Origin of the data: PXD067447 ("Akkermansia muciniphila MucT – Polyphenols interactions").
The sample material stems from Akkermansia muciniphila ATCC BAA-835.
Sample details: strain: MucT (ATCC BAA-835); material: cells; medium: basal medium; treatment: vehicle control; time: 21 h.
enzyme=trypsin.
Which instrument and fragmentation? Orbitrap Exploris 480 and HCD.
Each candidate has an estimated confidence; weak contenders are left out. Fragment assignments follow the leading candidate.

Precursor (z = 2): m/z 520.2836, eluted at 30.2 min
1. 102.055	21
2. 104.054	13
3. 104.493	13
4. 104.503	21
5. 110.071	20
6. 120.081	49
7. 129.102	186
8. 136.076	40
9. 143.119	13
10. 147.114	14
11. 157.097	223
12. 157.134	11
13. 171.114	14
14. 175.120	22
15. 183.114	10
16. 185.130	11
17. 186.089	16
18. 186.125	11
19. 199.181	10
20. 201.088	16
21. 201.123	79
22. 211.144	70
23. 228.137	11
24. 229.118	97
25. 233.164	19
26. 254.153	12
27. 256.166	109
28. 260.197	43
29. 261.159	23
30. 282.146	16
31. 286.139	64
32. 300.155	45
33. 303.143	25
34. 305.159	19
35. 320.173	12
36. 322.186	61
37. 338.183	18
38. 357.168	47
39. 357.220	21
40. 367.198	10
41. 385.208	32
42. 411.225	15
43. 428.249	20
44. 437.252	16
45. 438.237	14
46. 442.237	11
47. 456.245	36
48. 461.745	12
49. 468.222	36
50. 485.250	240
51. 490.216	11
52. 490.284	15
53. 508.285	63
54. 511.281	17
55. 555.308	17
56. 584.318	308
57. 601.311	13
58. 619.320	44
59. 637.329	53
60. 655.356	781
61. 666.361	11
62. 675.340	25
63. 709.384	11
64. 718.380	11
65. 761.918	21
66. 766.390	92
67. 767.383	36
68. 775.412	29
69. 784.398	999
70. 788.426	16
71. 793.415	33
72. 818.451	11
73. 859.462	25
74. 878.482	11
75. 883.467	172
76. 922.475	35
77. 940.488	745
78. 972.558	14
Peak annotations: 322.186 y2; 485.250 y3; 584.318 y4; 655.356 y5; 784.398 y6; 883.467 y7; 442.237 y7++; 940.488 y8; 157.097 b2; 256.166 b3; 385.208 b4; 456.245 b5; 555.308 b6; 718.380 b7; 305.159 y2-NH3; 468.222 y3-NH3; 766.390 y6-H2O; 922.475 y8-H2O; 461.745 y8-H2O++; 367.198 b4-H2O; 438.237 b5-H2O; 129.102 a2; 428.249 a5; 511.281 prec-H2O++; 143.119 AV-CO internal; 171.114 AV internal; 201.088 EA internal; 201.123 VE-CO internal; 229.118 VE internal; 282.146 VEA-H2O internal; 286.139 GVE internal; 300.155 VEA internal; 320.173 YR internal; 102.055 immonium E; 120.081 immonium F; 136.076 immonium Y
Candidates, best first:
1) VGVEAVYRF (confidence 0.99)
Modifications: none
Molecular formula: C49H74N12O13
Precursor error: +2.7 ppm
Cleavages seen: 7 of 8
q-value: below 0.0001
Protein: Uncharacterized protein (Amuc_1743, B2UMK5)
Location: 274-282
Taxon: Akkermansia muciniphila
Neutral mass: 1038.553 Da
Order taken from the database: R8-F9